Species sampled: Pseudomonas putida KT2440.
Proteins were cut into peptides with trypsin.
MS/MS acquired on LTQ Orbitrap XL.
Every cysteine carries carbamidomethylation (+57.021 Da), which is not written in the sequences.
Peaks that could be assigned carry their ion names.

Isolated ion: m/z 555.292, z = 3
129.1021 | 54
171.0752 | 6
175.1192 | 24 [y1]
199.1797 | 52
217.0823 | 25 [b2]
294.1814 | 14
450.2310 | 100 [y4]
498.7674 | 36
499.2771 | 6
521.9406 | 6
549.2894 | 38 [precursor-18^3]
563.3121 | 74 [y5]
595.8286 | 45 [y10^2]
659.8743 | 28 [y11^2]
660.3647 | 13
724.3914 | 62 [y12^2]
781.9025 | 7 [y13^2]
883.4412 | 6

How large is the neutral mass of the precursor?
Multiplying (m/z − 1.00728) by 3 gives a neutral mass of 1662.854 Da.

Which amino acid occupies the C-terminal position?
Arginine, written R.

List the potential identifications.
1. TDEKQRETIITSSR, 99%

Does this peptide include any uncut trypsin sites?
Yes: after K4 and R6 (2 in all).

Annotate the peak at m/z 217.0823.
Assignment for m/z 217.0823: b2, i.e. the first 2 residues (TD), charge 1+.